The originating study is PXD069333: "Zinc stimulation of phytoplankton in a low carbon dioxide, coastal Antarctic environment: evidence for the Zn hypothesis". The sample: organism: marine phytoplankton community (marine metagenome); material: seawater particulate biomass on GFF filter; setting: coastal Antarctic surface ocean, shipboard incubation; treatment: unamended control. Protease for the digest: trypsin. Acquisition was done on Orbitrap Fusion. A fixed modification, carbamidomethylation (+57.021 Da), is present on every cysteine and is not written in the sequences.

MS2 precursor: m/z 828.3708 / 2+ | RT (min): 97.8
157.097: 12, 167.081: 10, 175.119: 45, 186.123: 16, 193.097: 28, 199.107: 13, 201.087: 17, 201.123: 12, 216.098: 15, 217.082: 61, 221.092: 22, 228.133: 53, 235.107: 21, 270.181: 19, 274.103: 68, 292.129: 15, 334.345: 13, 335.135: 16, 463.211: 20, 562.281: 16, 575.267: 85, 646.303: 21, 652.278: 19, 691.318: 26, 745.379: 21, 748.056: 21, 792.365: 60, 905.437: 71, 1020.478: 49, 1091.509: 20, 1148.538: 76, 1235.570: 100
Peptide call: TDGFSGADITEVCQR - very strong, 99%
Explained intensity: 56%
Cleavages seen: 11 of 14
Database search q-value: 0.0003
Fragment matches:
157.097: 12 [?], 167.081: 10 [?], 175.119: 45 [y1], 186.123: 16 [?], 193.097: 28 [?], 199.107: 13 [?], 201.087: 17 [?], 201.123: 12 [?], 216.098: 15 [int SGA], 217.082: 61 [b2], 221.092: 22 [?], 228.133: 53 [?], 235.107: 21 [int FS], 270.181: 19 [?], 274.103: 68 [b3], 292.129: 15 [int GFS], 334.345: 13 [?], 335.135: 16 [?], 463.211: 20 [y3], 562.281: 16 [y4], 575.267: 85 [?], 646.303: 21 [?], 652.278: 19 [?], 691.318: 26 [y5], 745.379: 21 [?], 748.056: 21 [?], 792.365: 60 [y6], 905.437: 71 [?], 1020.478: 49 [y8], 1091.509: 20 [y9], 1148.538: 76 [y10], 1235.570: 100 [y11]